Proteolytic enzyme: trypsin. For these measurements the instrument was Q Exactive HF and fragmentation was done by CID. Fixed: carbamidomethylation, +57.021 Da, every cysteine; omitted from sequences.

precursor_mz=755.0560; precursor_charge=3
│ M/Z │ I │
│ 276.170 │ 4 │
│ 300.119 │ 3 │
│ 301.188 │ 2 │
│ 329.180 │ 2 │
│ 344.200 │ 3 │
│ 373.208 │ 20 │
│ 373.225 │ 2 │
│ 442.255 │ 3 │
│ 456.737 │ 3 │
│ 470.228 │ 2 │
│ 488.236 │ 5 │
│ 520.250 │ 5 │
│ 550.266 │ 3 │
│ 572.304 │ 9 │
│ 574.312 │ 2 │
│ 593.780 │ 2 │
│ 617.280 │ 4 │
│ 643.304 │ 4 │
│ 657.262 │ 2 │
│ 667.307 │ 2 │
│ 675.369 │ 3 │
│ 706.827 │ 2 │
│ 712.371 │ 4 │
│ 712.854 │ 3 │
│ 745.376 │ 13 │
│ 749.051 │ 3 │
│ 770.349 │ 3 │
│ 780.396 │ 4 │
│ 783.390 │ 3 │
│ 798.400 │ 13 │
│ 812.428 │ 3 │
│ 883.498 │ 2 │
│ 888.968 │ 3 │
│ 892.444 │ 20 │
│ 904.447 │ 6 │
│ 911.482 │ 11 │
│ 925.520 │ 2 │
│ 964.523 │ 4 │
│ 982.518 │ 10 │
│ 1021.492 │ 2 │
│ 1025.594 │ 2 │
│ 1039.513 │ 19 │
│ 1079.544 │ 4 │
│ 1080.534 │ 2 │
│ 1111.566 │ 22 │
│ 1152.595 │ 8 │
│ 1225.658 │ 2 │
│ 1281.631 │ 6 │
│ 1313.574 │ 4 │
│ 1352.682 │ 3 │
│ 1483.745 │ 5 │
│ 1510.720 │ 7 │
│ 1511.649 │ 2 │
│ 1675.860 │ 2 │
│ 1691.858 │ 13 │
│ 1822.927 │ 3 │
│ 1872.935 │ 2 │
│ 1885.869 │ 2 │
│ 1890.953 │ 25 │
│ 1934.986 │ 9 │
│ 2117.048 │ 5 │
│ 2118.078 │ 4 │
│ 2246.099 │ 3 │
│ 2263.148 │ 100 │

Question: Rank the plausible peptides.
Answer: AGSLKDPEIAELFFKEDPEK (confidence 0.99)

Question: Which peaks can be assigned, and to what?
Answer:
276.170 → internal FK
301.188 → a4
329.180 → b4
373.208 → y3
470.228 → y4-H2O
488.236 → y4
572.304 → b6
617.280 → y5
712.371 → y18^3
745.376 → y6
749.051 → precursor-H2O^3
780.396 → b8-H2O
798.400 → b8
892.444 → y7
911.482 → b9
964.523 → b10-H2O
982.518 → b10
1021.492 → y8-H2O
1039.513 → y8
1111.566 → b11
1152.595 → y9
1281.631 → y10
1352.682 → y11
1691.858 → y14
1872.935 → b17-H2O
1890.953 → b17
1934.986 → y16
2117.048 → b19
2118.078 → y18-NH3
2263.148 → precursor